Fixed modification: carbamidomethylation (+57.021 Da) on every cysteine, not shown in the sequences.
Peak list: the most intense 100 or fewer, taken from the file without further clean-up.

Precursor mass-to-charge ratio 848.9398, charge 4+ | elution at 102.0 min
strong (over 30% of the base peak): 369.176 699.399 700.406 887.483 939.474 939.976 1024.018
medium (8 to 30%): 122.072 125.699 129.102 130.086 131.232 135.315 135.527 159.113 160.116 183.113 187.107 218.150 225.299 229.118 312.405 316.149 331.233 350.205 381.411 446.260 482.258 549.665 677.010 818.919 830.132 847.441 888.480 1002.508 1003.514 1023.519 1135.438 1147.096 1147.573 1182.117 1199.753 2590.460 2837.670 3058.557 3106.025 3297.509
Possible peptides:
#1 KNHEEEITALRSQVGGQVSVEVDSTPGVDLAK, probability 60%
Ion assignments:
mz,ion
129.102,y1-H2O
130.086,y1-NH3
159.113,internal-VS-CO
187.107,internal-VS
218.150,y2
229.118,internal-VE
316.149,internal-SVE
331.233,y3
350.205,y7++
369.176,internal-PGVD
446.260,y4
482.258,internal-PGVDL
699.399,y7
700.406,y7 iso1
887.483,y9
888.480,y9 iso1
939.474,b17++
939.976,b17++ iso1
1002.508,y10
1003.514,y10 iso1
1023.519,b19-H2O++
1024.018,b19-NH3++
1147.573,b10-H2O

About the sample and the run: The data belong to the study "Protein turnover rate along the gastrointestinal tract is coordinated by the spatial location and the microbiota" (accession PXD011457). Organism(s): Mus musculus. For digestion, trypsin was used. The data were collected using HCD fragmentation.